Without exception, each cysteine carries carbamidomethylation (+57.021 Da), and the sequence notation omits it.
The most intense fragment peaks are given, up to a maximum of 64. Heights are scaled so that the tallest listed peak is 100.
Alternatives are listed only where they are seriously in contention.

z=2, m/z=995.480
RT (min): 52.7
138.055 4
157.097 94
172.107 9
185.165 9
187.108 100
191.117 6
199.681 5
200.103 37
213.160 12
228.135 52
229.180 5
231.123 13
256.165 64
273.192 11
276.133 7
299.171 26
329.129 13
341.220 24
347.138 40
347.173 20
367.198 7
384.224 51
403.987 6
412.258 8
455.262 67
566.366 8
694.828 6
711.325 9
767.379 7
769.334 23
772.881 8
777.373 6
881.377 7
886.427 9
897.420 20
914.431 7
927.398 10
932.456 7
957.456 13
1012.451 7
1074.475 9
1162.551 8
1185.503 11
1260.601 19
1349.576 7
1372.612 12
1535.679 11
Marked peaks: 187.11 is y2 +PA | 347.14 is y3 +C | 769.33 is y7 | 897.42 is y8 +K | 1012.45 is y9 +D | 1535.68 is y13 | 157.10 is b1 +(carb)-L | 256.17 is b2 +V | 384.22 is b3 +Q | 455.26 is b4 +A | 772.88 is b13++ | 329.13 is y3-H2O | 367.20 is b3-NH3 | 172.11 is int QA-CO | 200.10 is int QA | 228.14 is int VQ | 276.13 is int FQ | 299.17 is int VQA | 347.17 is int QAF
Rank 1: (carb)-LVQAFQFTDKHGEVCPA - 99%
PTMs: carbamylation on the N-terminus
Calculated monoisotopic mass: 1988.9414 Da
Backbone bonds with an ion: 10 of 16
Protein match: Peroxiredoxin-1 (PRDX1, Q06830)
Neutral mass: 1988.945 Da
Residues whose order the peaks leave open: F5-T8, H11-E13, P16-A17

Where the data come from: In terms of species, the sample is from Homo sapiens. Fragmentation by HCD.